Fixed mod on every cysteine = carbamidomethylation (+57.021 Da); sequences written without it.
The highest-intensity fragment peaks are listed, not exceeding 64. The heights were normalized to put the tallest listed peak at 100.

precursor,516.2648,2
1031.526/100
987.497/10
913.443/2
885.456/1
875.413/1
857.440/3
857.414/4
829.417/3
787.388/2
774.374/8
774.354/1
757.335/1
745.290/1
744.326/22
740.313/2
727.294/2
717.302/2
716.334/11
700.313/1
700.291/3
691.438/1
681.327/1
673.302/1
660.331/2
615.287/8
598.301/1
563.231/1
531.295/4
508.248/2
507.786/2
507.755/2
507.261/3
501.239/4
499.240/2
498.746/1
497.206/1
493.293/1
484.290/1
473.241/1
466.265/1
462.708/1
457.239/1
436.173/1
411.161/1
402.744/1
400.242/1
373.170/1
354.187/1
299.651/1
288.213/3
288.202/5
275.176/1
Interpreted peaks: 288.202: y2; 354.187: b3-H2O; 501.239: b4; 507.261: prec-H2O^2; 507.755: prec-NH3^2; 531.295: y4; 615.287: b5; 660.331: y5; 716.334: a6; 727.294: b6-NH3; 744.326: b6; 757.335: y6-NH3; 774.374: y6; 829.417: a7; 857.414: b7; 913.443: y7-NH3; 1031.526: prec
Leading candidate: TRNENEIR
Reliability: 0.99
PTMs: none
Molecular formula: C40H70N16O16
Monoisotopic mass: 1030.5156 Da
Error: -0.5 ppm
Intensity explained: 76%
Order not fixed by the main ion series: T1-R2

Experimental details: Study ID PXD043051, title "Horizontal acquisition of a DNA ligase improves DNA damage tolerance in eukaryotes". The sample was prepared from Adineta vaga. Sample details: material: whole animal soluble protein extract. Digested with trypsin. Note that the instrument was timsTOF Pro.